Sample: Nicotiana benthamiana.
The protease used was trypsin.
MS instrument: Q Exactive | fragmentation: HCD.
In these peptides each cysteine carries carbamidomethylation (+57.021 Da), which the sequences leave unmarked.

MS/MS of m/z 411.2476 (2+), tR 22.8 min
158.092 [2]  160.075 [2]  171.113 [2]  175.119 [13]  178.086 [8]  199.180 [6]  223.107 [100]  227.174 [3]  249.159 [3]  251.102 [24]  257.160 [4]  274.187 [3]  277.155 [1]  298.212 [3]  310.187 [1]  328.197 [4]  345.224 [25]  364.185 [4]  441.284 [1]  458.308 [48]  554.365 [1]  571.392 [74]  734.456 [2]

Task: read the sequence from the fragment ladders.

The neutral mass calculated from the precursor m/z 411.2476 and charge 2+ is 820.481 Da.

y series from the C-terminal end, starting value H2O + H+ (19.018):
y1 175.119: +156.101 = R
y2 274.187: +99.068 = V
y3 345.224: +71.037 = A
y4 458.308: +113.084 = L/I
y5 571.392: +113.084 = L/I
y6 734.456: +163.064 = Y
From the final y ion to the full peptide (MH+): 87.03 = S

b series, N-terminal end first, starting from the mass of a proton (1.007):
b2 251.102: +250.095 = a gap, perhaps S + Y
b3 364.185: +113.083 = L/I

With a calculated mass of 820.481 Da, SYLIAVR is the matched peptide. The ladders do not distinguish L from I.

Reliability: 0.99
Fragment matches:
mz,ion
175.12,y1
274.19,y2
345.22,y3
458.31,y4
571.39,y5
734.46,y6
251.10,b2
364.19,b3
158.09,y1-NH3
257.16,y2-NH3
328.20,y3-NH3
441.28,y4-NH3
554.37,y5-NH3
223.11,a2
171.11,internal AV
199.18,internal LI-CO
227.17,internal LI
249.16,internal YL-CO
277.16,internal YL
298.21,internal LIA